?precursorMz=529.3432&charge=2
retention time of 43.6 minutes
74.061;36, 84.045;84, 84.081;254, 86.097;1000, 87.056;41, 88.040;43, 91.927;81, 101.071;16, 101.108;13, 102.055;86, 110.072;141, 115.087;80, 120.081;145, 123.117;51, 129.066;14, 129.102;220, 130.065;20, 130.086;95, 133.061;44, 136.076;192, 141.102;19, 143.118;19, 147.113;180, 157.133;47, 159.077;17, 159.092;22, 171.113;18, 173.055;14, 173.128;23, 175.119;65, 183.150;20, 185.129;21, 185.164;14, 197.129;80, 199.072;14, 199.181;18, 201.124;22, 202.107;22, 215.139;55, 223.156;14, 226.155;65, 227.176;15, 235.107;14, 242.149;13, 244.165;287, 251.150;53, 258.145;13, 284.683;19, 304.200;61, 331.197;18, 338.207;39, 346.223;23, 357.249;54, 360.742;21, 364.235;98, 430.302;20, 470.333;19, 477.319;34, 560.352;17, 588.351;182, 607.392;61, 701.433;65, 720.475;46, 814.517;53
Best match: [-17.0265]-QLILHILPK [near certain, 99%]
Modified residues: cyclisation to pyroglutamate on the N-terminus; Mass error: +2.2 ppm; Backbone bonds with an ion: 6 of 8; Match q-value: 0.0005
Peaks accounted for: a1 (84.045), imm. K-NH3 (84.081), imm. L/I (86.097), imm. Q (101.071), imm. K (101.108), imm. H (110.072), y1-H2O (129.102), y1-NH3 (130.086), y1 (147.113), a2 (197.129), int(LI-CO) (199.181), int(LH-CO) (223.156), y2-H2O (226.155), int(LI) (227.176), y2 (244.165), int(LH) (251.150), y5++ (304.200), b3 (338.207), y3 (357.249), y6++ (360.742), int(ILH) (364.235), y4 (470.333), int(LILH) (477.319), a5 (560.352), b5 (588.351), y5 (607.392), b6 (701.433), y6 (720.475), b7 (814.517)

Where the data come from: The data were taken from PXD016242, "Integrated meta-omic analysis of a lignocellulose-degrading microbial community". A cellulose-degrading, methane-producing microbial consortium (SEM1b) enriched from a biogas reactor was grown on spruce cellulose and sampled over its life cycle at eight time points in triplicate flasks. Metaproteomics, with metatranscriptomics and metabolomics, was used to estimate absolute protein and RNA levels and protein-to-RNA ratios per population over time. Conditions of this sample: organism: SEM1b microbial consortium (Ruminiclostridium thermocellum, Coprothermobacter proteolyticus, Methanothermobacter thermautotrophicus and others); material: cells from culture; medium: spruce cellulose medium; time: 13 h. Digestion of the proteins employed trypsin. MS instrument: Q Exactive | fragmentation: HCD.